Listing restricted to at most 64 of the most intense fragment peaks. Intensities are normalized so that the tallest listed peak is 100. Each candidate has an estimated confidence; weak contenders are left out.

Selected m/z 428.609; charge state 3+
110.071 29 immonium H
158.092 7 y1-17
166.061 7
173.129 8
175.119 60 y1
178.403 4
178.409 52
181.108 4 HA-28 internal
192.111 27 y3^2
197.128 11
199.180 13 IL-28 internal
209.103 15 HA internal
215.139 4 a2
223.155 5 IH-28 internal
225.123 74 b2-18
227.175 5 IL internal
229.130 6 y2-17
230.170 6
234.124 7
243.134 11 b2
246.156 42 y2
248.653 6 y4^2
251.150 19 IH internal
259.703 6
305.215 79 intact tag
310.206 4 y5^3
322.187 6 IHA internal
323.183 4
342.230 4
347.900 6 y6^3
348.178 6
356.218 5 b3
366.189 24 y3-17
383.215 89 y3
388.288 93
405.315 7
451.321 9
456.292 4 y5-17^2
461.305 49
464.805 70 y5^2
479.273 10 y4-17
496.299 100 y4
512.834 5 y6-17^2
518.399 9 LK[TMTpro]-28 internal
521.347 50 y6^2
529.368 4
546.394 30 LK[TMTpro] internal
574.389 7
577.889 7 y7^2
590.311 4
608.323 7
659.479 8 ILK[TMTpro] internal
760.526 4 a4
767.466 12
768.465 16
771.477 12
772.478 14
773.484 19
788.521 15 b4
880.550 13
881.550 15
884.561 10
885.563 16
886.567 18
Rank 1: [Acetyl]-SILK[TMTpro]IHAR 0.99
Mods: acetylation on the N-terminus and a TMTpro tag on K4; Molecular formula: C52[13C]7H103N15[15N]2O14; Calculated monoisotopic mass: 1282.8046 Da; Matched intensity: 66%; Protein: Alpha-enolase (ENO1, P06733); Order not fixed by the main ion series: none

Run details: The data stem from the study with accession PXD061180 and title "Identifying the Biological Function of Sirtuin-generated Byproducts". Sample origin: Homo sapiens. Conditions of this sample: strain: HCT116; material: cell lysate; extract: soluble fraction after 48-58 °C heat gradient; multiplexed treatments: water control, O-acetyl-ADP-ribose, ADP-ribose, nicotinamide, NAD, AMP (1 mM each). The protease here was trypsin. Mass spectrometer: Orbitrap Fusion Lumos. Fragmentation method: HCD.